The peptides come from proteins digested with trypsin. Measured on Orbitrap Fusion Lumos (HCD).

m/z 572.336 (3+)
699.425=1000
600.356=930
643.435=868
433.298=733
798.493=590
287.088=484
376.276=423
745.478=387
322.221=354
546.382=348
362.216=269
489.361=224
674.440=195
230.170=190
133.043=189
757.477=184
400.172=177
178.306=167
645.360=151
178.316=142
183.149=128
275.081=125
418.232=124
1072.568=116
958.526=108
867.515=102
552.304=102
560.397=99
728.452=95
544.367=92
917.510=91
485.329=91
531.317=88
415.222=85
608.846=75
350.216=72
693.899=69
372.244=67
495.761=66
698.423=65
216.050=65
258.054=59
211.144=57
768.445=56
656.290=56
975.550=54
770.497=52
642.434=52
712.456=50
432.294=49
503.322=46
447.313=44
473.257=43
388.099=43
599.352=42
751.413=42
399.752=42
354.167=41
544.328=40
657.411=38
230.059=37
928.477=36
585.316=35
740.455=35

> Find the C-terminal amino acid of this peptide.
Lysine, symbol K.

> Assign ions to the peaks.
| m/z | ion |
|---|---|
| 376.276 | y1 +K(+229.16) |
| 433.298 | y2 +G |
| 546.382 | y3 +L |
| 643.435 | y4 +P |
| 322.221 | y4^2+ |
| 757.477 | y5 +N |
| 917.510 | y6 +C(+57.02) |
| 372.244 | b2 +(+229.16)-AA |
| 485.329 | b3 +I |
| 600.356 | b4 +D |
| 699.425 | b5 +V |
| 798.493 | b6 +V |
| 958.526 | b7 +C(+57.02) |
| 1072.568 | b8 +N |
| 740.455 | y5-NH3 |
| 770.497 | a6 |
| 183.149 | int(PL-CO) |
| 211.144 | int(PL) |
| 275.081 | int(C(+57.02)N) |
| 133.043 | imm. C(cam) |
| 230.170 | intact tag |

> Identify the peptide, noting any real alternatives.
(+229.16)-AAIDVVC(+57.02)NPLGK(+229.16)
Est. probability: 99%

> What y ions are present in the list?
y1, y2, y3, y4, y5 and y6.

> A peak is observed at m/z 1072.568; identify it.
The ion b8 accounts for m/z 1072.568: the first 8 residues (AAIDVVCN), charge 1+.

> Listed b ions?
b2, b3, b4, b5, b6, b7 and b8.